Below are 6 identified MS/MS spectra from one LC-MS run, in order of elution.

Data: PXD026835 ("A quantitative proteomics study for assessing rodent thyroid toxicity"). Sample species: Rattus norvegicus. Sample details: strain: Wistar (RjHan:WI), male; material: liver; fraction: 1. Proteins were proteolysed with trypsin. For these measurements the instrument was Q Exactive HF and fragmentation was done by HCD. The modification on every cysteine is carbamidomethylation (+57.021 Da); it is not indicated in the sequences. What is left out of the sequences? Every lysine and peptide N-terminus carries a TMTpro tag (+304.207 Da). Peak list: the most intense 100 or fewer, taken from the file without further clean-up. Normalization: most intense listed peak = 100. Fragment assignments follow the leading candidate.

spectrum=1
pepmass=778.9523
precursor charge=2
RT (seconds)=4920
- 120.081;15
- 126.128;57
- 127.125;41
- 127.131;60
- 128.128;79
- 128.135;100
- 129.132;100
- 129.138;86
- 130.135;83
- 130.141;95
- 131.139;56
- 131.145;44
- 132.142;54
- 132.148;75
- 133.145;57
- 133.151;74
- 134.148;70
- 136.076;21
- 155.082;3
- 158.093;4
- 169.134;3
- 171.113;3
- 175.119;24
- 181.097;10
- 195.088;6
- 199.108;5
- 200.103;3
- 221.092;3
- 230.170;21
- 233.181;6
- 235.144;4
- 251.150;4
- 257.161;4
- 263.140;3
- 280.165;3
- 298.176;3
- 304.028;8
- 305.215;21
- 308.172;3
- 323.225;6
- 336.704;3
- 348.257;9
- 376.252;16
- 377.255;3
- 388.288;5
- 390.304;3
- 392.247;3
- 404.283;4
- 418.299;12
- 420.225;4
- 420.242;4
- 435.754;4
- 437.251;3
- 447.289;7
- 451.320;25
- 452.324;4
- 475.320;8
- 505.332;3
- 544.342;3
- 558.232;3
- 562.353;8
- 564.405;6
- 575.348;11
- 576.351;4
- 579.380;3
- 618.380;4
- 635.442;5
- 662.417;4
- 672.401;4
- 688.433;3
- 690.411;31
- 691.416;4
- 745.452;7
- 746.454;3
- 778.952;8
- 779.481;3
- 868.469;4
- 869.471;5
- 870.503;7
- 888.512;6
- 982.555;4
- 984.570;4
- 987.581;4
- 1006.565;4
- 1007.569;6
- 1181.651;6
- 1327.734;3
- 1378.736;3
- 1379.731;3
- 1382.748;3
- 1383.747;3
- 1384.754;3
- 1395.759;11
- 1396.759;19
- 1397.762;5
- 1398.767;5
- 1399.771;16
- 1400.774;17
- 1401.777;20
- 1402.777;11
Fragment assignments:
128.14	tag reporter
129.13	tag reporter
130.14	tag reporter
129.14	tag reporter
130.14	tag reporter
128.13	tag reporter
132.15	tag reporter
133.15	tag reporter
134.15	tag reporter
127.13	tag reporter
126.13	tag reporter
133.15	tag reporter
131.14	tag reporter
132.14	tag reporter
131.15	tag reporter
127.13	tag reporter
175.12	y1
136.08	imm(Y)
305.22	tag ion
376.25	b1
120.08	imm(F)
575.35	b3
348.26	a1
447.29	b2
745.45	b5
1007.57	b8+i
869.47	y8+i
158.09	y1-NH3
576.35	b3+i
420.23	y3-NH3
868.47	y8
257.16	y2-NH3
1006.57	b8
746.45	b5+i
377.26	b1+i
437.25	y3
688.43	b4
Likeliest peptide: AAQLGFGGIYVR as its M+1 isotope
Estimated confidence: confident
Alternatives: nothing close
Modifications: only the fixed ones
Monoisotopic mass: 1554.8843 Da
Order not fixed by the main ion series: F6-G8, Y10-V11

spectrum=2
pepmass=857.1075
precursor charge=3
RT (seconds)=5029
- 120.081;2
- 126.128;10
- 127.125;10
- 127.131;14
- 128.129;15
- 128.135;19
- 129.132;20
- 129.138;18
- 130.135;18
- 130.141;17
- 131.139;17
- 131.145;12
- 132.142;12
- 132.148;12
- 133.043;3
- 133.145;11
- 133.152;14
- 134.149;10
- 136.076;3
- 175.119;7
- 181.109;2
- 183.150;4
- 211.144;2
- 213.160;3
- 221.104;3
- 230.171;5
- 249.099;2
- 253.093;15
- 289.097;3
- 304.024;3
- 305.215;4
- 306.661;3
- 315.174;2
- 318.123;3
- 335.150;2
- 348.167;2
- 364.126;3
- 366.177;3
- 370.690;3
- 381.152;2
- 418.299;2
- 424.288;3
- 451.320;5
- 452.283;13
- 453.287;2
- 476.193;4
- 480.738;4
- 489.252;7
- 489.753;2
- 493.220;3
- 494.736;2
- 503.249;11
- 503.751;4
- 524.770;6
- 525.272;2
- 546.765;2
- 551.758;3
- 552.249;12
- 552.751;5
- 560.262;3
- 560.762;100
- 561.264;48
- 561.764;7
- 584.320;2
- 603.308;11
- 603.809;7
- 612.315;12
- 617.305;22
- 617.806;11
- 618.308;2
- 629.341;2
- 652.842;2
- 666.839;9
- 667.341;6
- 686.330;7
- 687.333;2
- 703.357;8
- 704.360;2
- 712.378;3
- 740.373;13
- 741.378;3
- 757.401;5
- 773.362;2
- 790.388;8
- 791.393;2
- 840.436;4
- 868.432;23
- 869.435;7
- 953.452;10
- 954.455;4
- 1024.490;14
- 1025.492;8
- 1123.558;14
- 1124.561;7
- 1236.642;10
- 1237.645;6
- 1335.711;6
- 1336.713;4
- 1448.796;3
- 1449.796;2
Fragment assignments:
560.76	b6²⁺
561.26	b6²⁺+i
868.43	b4
617.31	b7²⁺
129.13	tag reporter
128.14	tag reporter
129.14	tag reporter
130.14	tag reporter
130.14	tag reporter
131.14	tag reporter
128.13	tag reporter
253.09	internal-HD
1024.49	y9
133.15	tag reporter
127.13	tag reporter
1123.56	y10
452.28	b1
740.37	b3
131.15	tag reporter
552.25	b6-NH3²⁺
132.14	tag reporter
132.15	tag reporter
612.32	b2
503.25	b5²⁺
617.81	b7²⁺+i
133.15	tag reporter
134.15	tag reporter
1236.64	y11
953.45	y8
126.13	tag reporter
127.13	tag reporter
666.84	b8²⁺
703.36	y6
1025.49	y9+i
790.39	y7
1124.56	y10+i
869.44	b4+i
561.76	b6²⁺+2i
686.33	y6-NH3
175.12	y1
1237.65	y11+i
1335.71	y12
667.34	b8²⁺+i
552.75	b6-NH3²⁺+i
840.44	a4
305.22	tag ion
954.46	y8+i
476.19	y4-NH3
1336.71	y12+i
503.75	b5²⁺+i
183.15	internal-PL-CO
741.38	b3+i
712.38	a3
318.12	y2-NH3
424.29	a1
1448.80	y13
493.22	y4
133.04	imm(C(cam))
136.08	imm(Y)
366.18	internal-HDI
213.16	internal-IV
551.76	b6-H2O²⁺
289.10	internal-CQ
791.39	y7+i
584.32	a2
618.31	b7²⁺+2i
120.08	imm(F)
704.36	y6+i
773.36	y7-NH3
381.15	internal-QHD
211.14	internal-PL
494.74	b5-NH3²⁺
335.15	y2
687.33	y6-NH3+i
453.29	b1+i
1449.80	y13+i
Likeliest peptide: FCQQHDIVIVAYSPLGTCR as its M+1 isotope
Estimated confidence: confident
Alternatives: nothing close
Modifications: only the fixed ones
Monoisotopic mass: 2567.2949 Da
Order not fixed by the main ion series: P14-L15, G16-T17

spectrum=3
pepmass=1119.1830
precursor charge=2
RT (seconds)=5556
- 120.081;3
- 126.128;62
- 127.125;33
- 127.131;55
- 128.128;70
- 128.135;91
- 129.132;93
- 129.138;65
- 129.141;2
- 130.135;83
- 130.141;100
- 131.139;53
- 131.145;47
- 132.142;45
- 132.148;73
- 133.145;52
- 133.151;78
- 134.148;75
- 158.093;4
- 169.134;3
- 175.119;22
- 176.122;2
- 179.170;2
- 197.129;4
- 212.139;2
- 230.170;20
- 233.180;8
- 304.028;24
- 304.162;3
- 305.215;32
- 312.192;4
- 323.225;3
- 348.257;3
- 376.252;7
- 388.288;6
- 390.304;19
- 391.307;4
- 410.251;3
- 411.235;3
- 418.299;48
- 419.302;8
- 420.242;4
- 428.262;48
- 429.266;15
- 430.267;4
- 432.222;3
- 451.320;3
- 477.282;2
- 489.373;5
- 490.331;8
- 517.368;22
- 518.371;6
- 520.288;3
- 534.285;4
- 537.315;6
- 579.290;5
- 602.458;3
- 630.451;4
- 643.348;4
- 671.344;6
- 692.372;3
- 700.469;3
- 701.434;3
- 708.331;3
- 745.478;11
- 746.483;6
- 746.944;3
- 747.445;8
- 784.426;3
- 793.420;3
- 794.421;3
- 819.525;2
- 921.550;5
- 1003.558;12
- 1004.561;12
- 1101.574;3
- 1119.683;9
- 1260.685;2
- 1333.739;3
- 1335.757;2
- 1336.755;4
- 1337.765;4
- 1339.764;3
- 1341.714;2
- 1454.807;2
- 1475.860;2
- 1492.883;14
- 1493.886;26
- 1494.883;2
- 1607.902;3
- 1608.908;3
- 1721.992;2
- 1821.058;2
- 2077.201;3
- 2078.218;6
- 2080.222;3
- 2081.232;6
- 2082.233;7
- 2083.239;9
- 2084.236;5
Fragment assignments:
130.14	tag reporter
129.13	tag reporter
128.14	tag reporter
130.14	tag reporter
133.15	tag reporter
134.15	tag reporter
132.15	tag reporter
128.13	tag reporter
129.14	tag reporter
126.13	tag reporter
127.13	tag reporter
131.14	tag reporter
133.15	tag reporter
418.30	b1
131.15	tag reporter
132.14	tag reporter
127.13	tag reporter
305.22	tag ion
517.37	b2
175.12	y1
390.30	a1
1492.88	y10
1003.56	y8
1004.56	y8+i
745.48	b4
419.30	b1+i
518.37	b2+i
746.48	b4+i
579.29	y4
489.37	a2
312.19	internal-PIT
158.09	y1-NH3
630.45	b3
391.31	a1+i
746.94	y10²⁺
794.42	y6+i
1608.91	y11+i
700.47	internal-GKPI
793.42	y6
432.22	y3
304.16	y2
120.08	imm(F)
1607.90	y11
602.46	a3
692.37	y5
176.12	y1+i
129.14	tag reporter
1475.86	y10-NH3
Likeliest peptide: LVIN[Deamidated]GKPITIFQER
Estimated confidence: confident
Alternatives: nothing close
Modifications: deamidation on N4
Monoisotopic mass: 2236.3440 Da
Order not fixed by the main ion series: G5-K6, P7-I8

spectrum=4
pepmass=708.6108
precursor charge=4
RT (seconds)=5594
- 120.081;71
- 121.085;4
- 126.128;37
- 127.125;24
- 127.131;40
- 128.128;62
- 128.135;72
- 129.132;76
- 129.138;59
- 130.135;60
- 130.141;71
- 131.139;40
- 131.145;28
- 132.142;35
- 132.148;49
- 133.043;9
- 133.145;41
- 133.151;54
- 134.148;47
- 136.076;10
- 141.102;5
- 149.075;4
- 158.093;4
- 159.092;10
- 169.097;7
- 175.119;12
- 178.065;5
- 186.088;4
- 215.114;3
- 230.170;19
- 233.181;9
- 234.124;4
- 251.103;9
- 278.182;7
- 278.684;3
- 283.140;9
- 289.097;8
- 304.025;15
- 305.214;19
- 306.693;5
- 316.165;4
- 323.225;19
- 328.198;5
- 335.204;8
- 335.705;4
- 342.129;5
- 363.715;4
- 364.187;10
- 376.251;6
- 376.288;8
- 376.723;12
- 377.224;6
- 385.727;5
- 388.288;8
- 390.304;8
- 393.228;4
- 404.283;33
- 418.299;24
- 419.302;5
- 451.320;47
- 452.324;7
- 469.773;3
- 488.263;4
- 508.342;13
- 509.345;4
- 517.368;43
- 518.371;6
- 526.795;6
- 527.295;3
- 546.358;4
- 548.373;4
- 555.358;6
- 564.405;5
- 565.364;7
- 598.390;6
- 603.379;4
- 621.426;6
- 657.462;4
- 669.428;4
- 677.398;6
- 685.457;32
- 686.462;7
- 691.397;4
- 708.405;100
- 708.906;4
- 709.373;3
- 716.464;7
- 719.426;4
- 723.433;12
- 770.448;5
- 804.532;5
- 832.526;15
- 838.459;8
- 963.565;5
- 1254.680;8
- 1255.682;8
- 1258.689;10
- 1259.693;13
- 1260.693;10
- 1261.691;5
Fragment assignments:
129.13	tag reporter
128.14	tag reporter
120.08	imm(F)
130.14	tag reporter
128.13	tag reporter
130.14	tag reporter
129.14	tag reporter
133.15	tag reporter
132.15	tag reporter
451.32	y1
134.15	tag reporter
517.37	b2
133.15	tag reporter
127.13	tag reporter
131.14	tag reporter
126.13	tag reporter
132.14	tag reporter
404.28	b1
685.46	b4
131.15	tag reporter
127.13	tag reporter
305.21	tag ion
832.53	b5
508.34	y2
723.43	y5
133.04	imm(C(cam))
376.29	a1
838.46	y6
686.46	b4+i
565.36	y3
452.32	y1+i
518.37	b2+i
804.53	a5
963.57	b6
488.26	y7²⁺
121.09	imm(F)+i
316.17	internal-PAF
657.46	a4
509.35	y2+i
Likeliest peptide: VIPAFMCQAGDFTNHN[Deamidated]GTGGK
Estimated confidence: confident
Alternatives: nothing close
Modifications: deamidation on N16
Monoisotopic mass: 2830.4028 Da
Order not fixed by the main ion series: P3-A4, C7-N14, G17-T18

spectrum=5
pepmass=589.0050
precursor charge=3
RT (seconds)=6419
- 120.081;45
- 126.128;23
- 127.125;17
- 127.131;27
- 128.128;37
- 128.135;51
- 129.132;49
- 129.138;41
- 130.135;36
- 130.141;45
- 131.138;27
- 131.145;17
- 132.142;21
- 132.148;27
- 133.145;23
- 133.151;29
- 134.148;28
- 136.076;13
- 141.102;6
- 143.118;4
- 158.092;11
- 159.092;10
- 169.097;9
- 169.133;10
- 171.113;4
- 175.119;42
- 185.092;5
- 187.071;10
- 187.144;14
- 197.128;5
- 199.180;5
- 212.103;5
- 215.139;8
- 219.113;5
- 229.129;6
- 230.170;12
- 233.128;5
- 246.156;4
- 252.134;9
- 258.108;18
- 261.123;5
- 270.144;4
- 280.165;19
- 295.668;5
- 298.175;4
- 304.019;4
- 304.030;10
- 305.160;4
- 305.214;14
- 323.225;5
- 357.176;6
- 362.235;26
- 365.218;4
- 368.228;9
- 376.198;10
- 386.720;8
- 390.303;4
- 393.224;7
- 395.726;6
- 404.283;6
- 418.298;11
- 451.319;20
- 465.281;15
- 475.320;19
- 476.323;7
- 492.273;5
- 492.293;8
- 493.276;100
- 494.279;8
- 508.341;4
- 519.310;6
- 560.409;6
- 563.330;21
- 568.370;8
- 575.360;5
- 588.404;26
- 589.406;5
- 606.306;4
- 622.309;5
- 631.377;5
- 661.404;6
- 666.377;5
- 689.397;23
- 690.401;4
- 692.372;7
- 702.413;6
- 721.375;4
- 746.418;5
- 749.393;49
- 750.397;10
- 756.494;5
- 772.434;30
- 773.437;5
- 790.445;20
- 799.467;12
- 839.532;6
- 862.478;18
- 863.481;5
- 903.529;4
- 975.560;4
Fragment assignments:
493.28	b2
128.14	tag reporter
749.39	y7
129.13	tag reporter
130.14	tag reporter
120.08	imm(F)
175.12	y1
129.14	tag reporter
128.13	tag reporter
130.14	tag reporter
772.43	b5-H2O
133.15	tag reporter
134.15	tag reporter
131.14	tag reporter
127.13	tag reporter
132.15	tag reporter
362.24	b1
689.40	b4
133.15	tag reporter
126.13	tag reporter
132.14	tag reporter
563.33	y5
790.45	b5
280.17	internal-PVT-H2O
258.11	internal-GEA
862.48	y8
127.13	tag reporter
131.15	tag reporter
465.28	a2
187.14	internal-TL-CO
305.21	tag ion
158.09	y1-NH3
376.20	y3-NH3
169.13	internal-PV-CO
187.07	internal-GE
750.40	y7+i
492.29	y4
494.28	b2+i
215.14	internal-TL
393.22	y3
692.37	y6
661.40	a4
229.13	y2-NH3
357.18	internal-GEAV
773.44	b5-H2O+i
197.13	internal-PV
863.48	y8+i
219.11	internal-FA
690.40	b4+i
246.16	y2
171.11	internal-IG
298.18	internal-PVT
903.53	b6
143.12	internal-IG-CO
975.56	y9
Likeliest peptide: GMPVTLIGEAVFAR
Estimated confidence: confident
Alternatives: nothing close
Modifications: only the fixed ones
Monoisotopic mass: 1763.9929 Da
Order not fixed by the main ion series: P3-V4

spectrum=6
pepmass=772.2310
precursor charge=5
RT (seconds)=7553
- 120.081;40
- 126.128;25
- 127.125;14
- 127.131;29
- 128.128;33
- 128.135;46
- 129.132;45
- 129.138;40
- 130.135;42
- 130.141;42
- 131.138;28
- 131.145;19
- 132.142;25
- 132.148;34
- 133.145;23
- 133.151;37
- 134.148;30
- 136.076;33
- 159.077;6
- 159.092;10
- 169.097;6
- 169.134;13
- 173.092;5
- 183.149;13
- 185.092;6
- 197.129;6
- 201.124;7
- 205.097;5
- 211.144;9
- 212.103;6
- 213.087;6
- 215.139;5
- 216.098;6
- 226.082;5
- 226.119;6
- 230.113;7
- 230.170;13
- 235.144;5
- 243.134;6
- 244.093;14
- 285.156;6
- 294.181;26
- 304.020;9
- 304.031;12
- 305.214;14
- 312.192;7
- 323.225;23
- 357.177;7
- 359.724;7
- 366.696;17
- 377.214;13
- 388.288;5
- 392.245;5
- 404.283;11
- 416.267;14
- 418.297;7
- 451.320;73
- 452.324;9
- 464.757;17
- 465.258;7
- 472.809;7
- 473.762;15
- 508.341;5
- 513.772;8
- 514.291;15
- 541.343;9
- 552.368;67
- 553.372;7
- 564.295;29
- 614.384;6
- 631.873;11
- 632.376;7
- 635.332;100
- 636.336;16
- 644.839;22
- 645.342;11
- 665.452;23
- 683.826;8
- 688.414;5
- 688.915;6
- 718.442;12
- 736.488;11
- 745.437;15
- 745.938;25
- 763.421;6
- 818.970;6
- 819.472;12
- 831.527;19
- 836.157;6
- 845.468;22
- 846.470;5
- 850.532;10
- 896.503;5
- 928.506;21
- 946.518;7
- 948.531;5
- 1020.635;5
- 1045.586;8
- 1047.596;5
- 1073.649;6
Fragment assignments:
635.33	b4
451.32	y1
552.37	y2
128.14	tag reporter
129.13	tag reporter
130.14	tag reporter
130.14	tag reporter
129.14	tag reporter
133.15	tag reporter
132.15	tag reporter
136.08	imm(Y)
128.13	tag reporter
134.15	tag reporter
127.13	tag reporter
564.30	b3
131.14	tag reporter
294.18	internal-PLT-H2O
126.13	tag reporter
132.14	tag reporter
133.15	tag reporter
665.45	y3
845.47	b6
928.51	b7-H2O
131.15	tag reporter
636.34	b4+i
127.13	tag reporter
305.21	tag ion
244.09	internal-GDA
736.49	y4
850.53	y5
452.32	y1+i
1045.59	b8
312.19	internal-PLT
946.52	b7
553.37	y2+i
230.11	internal-GTA
357.18	internal-NEL
212.10	internal-GTA-H2O
285.16	internal-GLN
1020.64	y7
392.25	b1
846.47	b6+i
Likeliest peptide: SGDAPLTVNELGTAYVSATTGAVATALGLNALTK as its M+1 isotope
Estimated confidence: fairly confident
Alternatives: nothing close
Modifications: only the fixed ones
Monoisotopic mass: 3855.1126 Da
Order not fixed by the main ion series: G2-D3, P5-L6, N9-L27, G28-L29